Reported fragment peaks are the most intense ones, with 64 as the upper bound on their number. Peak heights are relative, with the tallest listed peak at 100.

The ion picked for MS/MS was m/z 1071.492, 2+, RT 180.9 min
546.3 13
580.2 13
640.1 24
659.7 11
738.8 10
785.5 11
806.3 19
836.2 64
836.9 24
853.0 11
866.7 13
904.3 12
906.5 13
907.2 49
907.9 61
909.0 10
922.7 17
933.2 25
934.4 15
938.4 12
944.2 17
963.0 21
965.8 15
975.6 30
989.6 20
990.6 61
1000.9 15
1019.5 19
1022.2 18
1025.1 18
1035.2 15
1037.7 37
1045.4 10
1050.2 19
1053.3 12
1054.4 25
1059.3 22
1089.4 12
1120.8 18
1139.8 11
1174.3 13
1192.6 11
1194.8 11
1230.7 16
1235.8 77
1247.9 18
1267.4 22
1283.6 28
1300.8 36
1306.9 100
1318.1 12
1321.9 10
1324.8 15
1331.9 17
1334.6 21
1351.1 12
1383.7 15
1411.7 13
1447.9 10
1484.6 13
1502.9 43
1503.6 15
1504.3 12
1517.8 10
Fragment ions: no assignments
Shortlist: unassigned
Observed mass: 2140.969 Da

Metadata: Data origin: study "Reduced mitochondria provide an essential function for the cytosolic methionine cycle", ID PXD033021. The biological source of the sample is Paratrimastix pyriformis. Recorded for this sample: material: cells; tmt channels: differential centrifugation subcellular fractions (LOPIT). Protein digestion was performed with trypsin. Precursors were fragmented using CID; instrument: Orbitrap Fusion. MS2 resolution: low (0.5 m/z tolerance).